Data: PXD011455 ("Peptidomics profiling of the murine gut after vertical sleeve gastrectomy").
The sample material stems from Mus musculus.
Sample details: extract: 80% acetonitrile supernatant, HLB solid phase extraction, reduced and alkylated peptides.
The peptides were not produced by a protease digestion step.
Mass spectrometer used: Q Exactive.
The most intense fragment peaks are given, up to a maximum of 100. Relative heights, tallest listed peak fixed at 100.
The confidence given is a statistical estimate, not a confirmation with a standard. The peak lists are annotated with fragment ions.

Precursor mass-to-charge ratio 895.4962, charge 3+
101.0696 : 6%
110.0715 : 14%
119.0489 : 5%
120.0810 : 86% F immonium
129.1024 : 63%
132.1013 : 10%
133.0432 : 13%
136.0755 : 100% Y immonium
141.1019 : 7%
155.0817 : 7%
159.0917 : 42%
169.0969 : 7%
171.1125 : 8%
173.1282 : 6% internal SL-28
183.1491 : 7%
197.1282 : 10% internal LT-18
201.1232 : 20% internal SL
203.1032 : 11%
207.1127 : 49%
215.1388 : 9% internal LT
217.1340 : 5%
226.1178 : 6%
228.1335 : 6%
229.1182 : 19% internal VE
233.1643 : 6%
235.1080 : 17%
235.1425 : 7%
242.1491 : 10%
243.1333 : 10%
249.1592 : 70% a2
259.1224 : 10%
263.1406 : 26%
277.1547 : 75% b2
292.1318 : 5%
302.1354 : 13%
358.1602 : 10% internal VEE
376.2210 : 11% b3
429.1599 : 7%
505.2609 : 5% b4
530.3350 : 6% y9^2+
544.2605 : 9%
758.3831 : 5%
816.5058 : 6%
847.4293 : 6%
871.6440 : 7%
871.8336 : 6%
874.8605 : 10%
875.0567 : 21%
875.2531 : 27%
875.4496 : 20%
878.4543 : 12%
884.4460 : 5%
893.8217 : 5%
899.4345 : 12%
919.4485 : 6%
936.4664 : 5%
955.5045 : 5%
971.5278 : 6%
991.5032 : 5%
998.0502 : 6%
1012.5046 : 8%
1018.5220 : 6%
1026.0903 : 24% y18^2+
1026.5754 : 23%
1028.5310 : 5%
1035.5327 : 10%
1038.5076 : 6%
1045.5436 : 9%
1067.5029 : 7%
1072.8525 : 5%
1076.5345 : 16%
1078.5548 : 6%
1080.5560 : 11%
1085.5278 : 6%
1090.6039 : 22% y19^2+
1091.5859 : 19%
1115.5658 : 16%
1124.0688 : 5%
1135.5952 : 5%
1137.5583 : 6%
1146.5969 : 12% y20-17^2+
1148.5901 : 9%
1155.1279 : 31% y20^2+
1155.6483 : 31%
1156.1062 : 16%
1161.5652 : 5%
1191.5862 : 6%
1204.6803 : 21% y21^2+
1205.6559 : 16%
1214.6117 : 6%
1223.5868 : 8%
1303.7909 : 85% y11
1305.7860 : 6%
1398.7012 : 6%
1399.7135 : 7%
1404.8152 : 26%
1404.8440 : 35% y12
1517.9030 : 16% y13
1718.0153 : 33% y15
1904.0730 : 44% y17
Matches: {"LYVEEFDASLLTPFPLLKAFKSR": "fairly high"}
Modifications: none
Bonds covered: 10 of 22
Observed mass: 2683.467 Da